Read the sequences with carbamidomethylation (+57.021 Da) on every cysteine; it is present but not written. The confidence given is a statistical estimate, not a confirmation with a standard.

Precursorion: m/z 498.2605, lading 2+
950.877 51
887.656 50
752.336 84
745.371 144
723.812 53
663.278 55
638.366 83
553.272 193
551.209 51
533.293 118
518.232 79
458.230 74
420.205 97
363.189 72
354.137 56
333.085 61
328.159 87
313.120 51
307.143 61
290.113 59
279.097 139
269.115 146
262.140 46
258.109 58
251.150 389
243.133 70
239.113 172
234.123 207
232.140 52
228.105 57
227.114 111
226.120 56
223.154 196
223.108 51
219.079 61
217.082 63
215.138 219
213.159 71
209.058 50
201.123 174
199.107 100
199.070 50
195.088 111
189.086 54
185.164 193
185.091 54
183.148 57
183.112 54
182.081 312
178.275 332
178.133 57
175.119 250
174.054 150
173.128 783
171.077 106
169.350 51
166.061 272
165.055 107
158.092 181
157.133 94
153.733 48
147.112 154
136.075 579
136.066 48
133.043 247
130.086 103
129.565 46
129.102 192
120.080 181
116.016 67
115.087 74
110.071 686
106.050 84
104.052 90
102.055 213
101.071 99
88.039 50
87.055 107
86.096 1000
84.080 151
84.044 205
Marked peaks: y1 +K 147.11, y2 +D 262.14, y3 +T 363.19, y4 +G 420.21, y5 +L 533.29, y7 +PD 745.37, b2 +LH 251.15, y1-H2O 129.10, y1-NH3 130.09, a2 223.15, immonium K-NH3 84.08, immonium L/I 86.10, immonium D 88.04, immonium H 110.07
ID: LHPDLGTDK (prob. 90%)
Chemical formula: C43H70N12O15
Calculated mass: 994.5084 Da
Error: -1.9 ppm
Backbone bonds with an ion: 6 of 8
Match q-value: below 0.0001
Protein: L-lactate dehydrogenase A chain (LDHA, P00338)
Species: Homo sapiens
Measured neutral mass: 994.506 Da
Residues the ladder does not order: L1-H2, P3-D4

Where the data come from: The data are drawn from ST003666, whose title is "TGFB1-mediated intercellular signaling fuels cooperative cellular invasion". The origin of the sample is Homo sapiens. Sample details: material: conditioned medium; strain: leader subpopulation. The digest was prepared with trypsin. Instrument used: Thermo Orbitrap Fusion Lumos Tribrid. Fragmentation used: HCD.